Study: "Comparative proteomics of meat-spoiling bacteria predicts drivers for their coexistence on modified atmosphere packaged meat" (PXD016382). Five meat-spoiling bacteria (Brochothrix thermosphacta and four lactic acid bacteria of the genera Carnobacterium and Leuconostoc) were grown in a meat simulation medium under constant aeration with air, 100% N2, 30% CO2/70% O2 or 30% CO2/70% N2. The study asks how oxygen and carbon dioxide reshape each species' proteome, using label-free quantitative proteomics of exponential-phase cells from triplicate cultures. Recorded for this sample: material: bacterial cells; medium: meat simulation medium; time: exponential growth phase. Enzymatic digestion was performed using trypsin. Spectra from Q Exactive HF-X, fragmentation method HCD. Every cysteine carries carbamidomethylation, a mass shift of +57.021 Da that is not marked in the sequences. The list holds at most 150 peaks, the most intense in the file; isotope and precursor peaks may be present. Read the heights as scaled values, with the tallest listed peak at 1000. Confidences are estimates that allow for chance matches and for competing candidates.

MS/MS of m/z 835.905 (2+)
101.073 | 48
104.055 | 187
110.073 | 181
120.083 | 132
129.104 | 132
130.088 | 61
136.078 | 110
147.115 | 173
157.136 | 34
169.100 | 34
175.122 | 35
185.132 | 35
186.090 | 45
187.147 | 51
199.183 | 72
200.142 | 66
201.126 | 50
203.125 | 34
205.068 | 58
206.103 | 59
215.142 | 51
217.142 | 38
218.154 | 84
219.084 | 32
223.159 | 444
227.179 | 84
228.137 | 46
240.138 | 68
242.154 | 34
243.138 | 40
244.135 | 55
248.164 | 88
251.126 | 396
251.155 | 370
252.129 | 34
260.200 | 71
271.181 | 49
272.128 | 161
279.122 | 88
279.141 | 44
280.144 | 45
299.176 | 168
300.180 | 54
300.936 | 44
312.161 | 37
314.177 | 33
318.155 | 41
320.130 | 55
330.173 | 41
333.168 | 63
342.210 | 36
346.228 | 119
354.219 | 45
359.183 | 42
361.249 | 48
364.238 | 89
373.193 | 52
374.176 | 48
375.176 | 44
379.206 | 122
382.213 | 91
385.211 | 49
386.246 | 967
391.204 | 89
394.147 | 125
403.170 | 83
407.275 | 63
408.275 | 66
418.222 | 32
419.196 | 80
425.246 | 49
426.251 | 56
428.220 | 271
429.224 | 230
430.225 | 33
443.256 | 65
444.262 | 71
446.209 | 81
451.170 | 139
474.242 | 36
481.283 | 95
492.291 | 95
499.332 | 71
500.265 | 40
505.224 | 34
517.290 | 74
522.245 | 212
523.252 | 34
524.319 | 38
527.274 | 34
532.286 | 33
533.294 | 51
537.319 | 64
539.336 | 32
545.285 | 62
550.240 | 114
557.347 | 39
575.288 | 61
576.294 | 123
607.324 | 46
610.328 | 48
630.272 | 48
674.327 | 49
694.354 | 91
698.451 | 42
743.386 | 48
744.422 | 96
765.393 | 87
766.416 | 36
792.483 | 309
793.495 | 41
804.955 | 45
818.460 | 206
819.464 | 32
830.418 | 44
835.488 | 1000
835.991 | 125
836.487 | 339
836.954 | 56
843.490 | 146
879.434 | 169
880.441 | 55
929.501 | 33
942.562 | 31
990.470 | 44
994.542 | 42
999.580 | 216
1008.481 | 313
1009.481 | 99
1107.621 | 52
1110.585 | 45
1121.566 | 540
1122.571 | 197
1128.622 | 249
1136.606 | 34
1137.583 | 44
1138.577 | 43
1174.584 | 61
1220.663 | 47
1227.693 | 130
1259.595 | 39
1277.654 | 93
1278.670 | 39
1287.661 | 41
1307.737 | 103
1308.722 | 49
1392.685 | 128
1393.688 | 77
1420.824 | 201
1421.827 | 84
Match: MFDGVIENASDIMTK
Assignment confidence: almost certain, 99%
Theoretical neutral mass: 1669.7691 Da
Bonds covered: 13 of 14
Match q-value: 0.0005
Cleavage: one end was not made by the enzyme
Residues the ladder does not order: M1-F2
Fragment ions: 147.115 (y1); 248.164 (y2); 379.206 (y3); 492.291 (y4); 607.324 (y5); 694.354 (y6); 765.393 (y7); 879.434 (y8); 1008.481 (y9); 1121.566 (y10); 1277.654 (y12); 1392.685 (y13); 279.122 (b2); 394.147 (b3); 451.170 (b4); 550.240 (b5); 129.104 (y1-H2O); 130.088 (y1-NH3); 990.470 (y9-H2O); 251.126 (a2); 522.245 (a5); 272.128 (int DGV); 320.130 (int FDG); 342.210 (int VIE); 385.211 (int DGVI); 419.196 (int FDGV); 428.220 (int IENA); 104.055 (immonium M); 120.083 (immonium F); 252.129 (a2 iso1); 523.252 (a5 iso1); 880.441 (y8 iso1); 1009.481 (y9 iso1); 1122.571 (y10 iso1); 1393.688 (y13 iso1)